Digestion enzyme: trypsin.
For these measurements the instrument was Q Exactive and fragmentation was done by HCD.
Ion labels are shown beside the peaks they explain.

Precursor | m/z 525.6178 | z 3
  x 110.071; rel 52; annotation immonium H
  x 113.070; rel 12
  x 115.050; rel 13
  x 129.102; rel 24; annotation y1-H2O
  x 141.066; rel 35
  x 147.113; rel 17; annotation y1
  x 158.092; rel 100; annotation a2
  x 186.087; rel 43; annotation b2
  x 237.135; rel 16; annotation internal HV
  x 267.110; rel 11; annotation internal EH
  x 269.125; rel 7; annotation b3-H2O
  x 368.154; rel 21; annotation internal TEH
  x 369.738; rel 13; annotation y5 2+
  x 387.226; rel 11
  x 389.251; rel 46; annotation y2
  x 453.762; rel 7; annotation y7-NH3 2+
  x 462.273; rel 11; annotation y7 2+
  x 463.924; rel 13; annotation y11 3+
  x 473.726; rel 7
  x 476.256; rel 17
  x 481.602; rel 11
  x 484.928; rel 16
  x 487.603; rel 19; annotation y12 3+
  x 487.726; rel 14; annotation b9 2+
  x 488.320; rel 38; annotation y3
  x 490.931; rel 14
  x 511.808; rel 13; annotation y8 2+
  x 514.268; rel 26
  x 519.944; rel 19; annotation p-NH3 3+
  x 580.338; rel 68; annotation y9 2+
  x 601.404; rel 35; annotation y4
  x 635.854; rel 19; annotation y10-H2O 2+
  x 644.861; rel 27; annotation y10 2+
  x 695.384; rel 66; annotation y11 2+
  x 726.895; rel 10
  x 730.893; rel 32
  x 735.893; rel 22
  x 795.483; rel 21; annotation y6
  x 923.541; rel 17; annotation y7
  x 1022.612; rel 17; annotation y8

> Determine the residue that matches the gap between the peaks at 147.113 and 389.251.
Gap of 242.138 observed, consistent with residue mass 242.138 for lysine (K) with a diglycine remnant of ubiquitin.

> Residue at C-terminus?
It is lysine (K).

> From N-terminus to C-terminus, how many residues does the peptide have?
13 residues long.

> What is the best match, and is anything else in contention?
NATEHVQGHLVK(+114.04)K (95%)